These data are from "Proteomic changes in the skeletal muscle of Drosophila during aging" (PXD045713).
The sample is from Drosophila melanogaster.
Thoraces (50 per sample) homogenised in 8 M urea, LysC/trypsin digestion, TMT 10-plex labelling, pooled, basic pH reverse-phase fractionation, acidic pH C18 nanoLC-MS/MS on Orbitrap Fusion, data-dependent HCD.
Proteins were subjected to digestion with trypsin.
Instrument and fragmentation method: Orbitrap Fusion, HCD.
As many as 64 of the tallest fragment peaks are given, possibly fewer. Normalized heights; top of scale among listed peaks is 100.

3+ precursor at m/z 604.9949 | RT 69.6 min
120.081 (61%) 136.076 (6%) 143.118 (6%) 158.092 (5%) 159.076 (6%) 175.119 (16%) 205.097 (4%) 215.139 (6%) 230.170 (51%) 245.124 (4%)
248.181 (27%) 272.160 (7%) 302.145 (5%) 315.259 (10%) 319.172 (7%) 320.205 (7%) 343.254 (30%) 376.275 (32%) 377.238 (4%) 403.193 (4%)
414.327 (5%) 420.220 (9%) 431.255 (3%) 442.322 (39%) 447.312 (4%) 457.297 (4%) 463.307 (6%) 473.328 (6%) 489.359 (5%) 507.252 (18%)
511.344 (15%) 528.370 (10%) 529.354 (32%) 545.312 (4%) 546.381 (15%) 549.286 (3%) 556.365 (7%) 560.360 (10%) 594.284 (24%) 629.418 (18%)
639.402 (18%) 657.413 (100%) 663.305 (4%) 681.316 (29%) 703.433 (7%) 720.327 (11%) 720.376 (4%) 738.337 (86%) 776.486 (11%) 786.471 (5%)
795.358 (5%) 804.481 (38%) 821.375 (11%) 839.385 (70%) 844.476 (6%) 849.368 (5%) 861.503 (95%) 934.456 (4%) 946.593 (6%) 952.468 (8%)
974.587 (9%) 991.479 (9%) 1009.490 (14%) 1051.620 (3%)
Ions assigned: 175.119: y1+, 319.172: y3+, 420.220: y4+, 507.252: y5+, 594.284: y6+, 681.316: y7+, 738.337: y8+, 839.385: y9+, 952.468: y10+, 1009.490: y11+, 343.254: b1+, 442.322: b2+, 529.354: b3+, 657.413: b4+, 804.481: b5+, 861.503: b6+, 974.587: b7+, 158.092: y1-NH3+, 245.124: y2-NH3+, 302.145: y3-NH3+, 403.193: y4-NH3+, 663.305: y7-H2O+, 720.327: y8-H2O+, 821.375: y9-H2O+, 934.456: y10-H2O+, 991.479: y11-H2O+, 511.344: b3-H2O+, 639.402: b4-H2O+, 786.471: b5-H2O+, 844.476: b6-NH3+, 315.259: a1+, 414.327: a2+, 629.418: a4+, 776.486: a5+, 946.593: a7+, 159.076: TG internal, 205.097: FG internal, 215.139: LT internal, 272.160: GLT internal, 120.081: immonium F, 230.170: tag ion
Match: (tmt)-LVSQFGLTGSSSTGSR, 0.99
PTMs: a TMT 6/10/11-plex tag on the N-terminus | Monoisotopic mass: 1811.9580 Da | Precursor error: +2.7 ppm | Intensity explained: 83% | Backbone bonds with an ion: 14 of 15 | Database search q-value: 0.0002 | Protein: Autophagy-related protein 13 homolog (Atg13, Q9VHR6) | Residues: 499-514 | Protein's organism: Drosophila melanogaster | Precursor neutral mass: 1811.963 Da | Stretches of unproven order: G14-S15